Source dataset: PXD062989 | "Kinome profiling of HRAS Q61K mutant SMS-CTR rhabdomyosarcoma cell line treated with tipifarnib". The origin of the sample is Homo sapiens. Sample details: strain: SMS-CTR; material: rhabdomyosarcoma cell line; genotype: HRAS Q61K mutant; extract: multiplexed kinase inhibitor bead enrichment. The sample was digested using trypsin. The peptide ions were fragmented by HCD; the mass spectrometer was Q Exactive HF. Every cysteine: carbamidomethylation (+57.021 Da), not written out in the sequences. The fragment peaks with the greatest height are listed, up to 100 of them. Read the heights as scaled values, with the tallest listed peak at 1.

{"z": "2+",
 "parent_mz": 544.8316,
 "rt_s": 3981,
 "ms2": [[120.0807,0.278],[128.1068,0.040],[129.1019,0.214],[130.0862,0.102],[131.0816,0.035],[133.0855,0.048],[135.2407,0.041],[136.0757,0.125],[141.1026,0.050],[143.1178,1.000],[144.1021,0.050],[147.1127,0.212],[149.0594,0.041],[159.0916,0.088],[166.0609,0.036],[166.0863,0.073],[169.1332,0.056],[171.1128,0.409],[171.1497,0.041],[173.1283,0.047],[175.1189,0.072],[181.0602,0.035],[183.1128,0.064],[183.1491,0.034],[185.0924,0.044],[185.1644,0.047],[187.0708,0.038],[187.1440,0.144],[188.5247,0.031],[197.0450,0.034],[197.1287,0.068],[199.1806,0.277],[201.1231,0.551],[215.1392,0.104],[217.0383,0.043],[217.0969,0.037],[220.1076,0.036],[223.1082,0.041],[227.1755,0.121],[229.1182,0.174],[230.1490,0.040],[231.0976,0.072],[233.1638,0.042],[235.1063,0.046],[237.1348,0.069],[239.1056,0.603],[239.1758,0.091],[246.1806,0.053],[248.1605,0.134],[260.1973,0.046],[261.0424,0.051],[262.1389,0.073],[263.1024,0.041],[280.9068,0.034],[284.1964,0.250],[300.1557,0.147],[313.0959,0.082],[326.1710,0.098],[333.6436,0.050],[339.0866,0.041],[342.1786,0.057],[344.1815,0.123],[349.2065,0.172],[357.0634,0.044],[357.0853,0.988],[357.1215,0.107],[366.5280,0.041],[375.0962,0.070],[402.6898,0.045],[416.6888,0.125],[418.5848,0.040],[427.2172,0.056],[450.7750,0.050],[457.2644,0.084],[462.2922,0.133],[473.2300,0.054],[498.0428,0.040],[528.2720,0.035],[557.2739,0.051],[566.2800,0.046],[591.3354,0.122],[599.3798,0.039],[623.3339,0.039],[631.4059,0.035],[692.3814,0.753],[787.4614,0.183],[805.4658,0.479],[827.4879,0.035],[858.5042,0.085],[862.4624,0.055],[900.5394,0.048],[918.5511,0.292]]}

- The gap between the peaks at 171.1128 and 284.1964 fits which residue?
  Subtraction gives 113.0836, which matches the residue mass of leucine or isoleucine (L/I) (113.0841).

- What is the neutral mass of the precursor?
  Applying (m/z − 1.00728) × 2 yields 1087.649 Da.

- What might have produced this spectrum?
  {"GILLTELTTK": "99%"}

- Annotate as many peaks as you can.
  147.1127	y1
248.1605	y2
349.2065	y3
462.2922	y4
591.3354	y5
692.3814	y6
805.4658	y7
918.5511	y8
171.1128	b2
284.1964	b3
129.1019	y1-H2O
130.0862	y1-NH3
230.1490	y2-H2O
787.4614	y7-H2O
900.5394	y8-H2O
450.7750	y8-H2O^2+
143.1178	a2
326.1710	internal LTE-H2O
344.1815	internal LTE
457.2644	internal LLTE

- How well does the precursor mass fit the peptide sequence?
  From the calculated m/z, 544.8317, an error of -0.2 ppm follows.